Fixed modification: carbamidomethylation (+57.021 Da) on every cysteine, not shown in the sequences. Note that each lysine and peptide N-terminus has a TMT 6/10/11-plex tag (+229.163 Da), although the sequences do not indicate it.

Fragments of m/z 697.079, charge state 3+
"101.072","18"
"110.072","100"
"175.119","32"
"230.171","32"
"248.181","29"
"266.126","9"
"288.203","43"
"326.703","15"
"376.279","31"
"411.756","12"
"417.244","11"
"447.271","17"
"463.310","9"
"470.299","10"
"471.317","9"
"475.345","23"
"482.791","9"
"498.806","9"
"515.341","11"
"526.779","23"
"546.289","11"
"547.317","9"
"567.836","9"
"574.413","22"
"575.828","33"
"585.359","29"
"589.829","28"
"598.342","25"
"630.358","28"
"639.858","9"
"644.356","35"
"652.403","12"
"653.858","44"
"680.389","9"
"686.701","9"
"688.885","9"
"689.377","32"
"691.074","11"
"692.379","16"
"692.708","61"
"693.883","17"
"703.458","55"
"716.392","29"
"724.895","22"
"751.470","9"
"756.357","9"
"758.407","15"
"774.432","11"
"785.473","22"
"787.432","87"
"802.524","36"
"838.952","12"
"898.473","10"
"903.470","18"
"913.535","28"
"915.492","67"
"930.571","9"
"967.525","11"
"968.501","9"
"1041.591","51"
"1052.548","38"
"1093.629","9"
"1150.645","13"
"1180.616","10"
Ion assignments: 376.28: y(1) +K, 475.35: y(2) +V, 574.41: y(3) +V, 703.46: y(4) +E, 802.52: y(5) +V, 470.30: y(6)²⁺ +H, 498.81: y(7)²⁺ +G, 515.34: b(3) +TAL, 652.40: b(4) +H, 326.70: b(4)²⁺, 751.47: b(5) +V, 411.76: b(6)²⁺ +A, 447.27: b(7)²⁺ +A, 482.79: b(8)²⁺ +A, 1093.63: b(9) +E, 547.32: b(9)²⁺, 1150.65: b(10) +G, 575.83: b(10)²⁺, 644.36: b(11)²⁺ +H, 693.88: b(12)²⁺ +V, 758.41: b(13)²⁺ +E, 691.07: p-H2O³⁺, 110.07: immonium H, 230.17: intact tag
Matches:
1. TALHVAAAEGHVEVVK, probability 0.99
Molecular formula: C88[13C]8H159N23[15N]2O26
Theoretical neutral mass: 2088.2097 Da
Share of listed intensity explained: 37%
Protein match: Glutaminase kidney isoform, mitochondrial (Gls, P13264)
Measured neutral mass: 2088.215 Da
Order not shown by the fragments: T1-L3

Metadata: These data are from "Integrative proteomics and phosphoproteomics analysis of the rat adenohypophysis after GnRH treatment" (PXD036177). Species of origin: Rattus norvegicus. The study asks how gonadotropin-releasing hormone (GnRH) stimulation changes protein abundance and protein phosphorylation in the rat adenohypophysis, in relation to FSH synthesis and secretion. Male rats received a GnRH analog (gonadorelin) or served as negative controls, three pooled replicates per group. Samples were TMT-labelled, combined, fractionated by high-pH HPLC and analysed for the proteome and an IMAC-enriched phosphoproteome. Sample conditions: material: adenohypophysis; multiplexed conditions: negative control and GnRH (gonadorelin) treated. Protein digestion was performed with trypsin. The peptide ions were fragmented by HCD; the mass spectrometer was Q Exactive HF.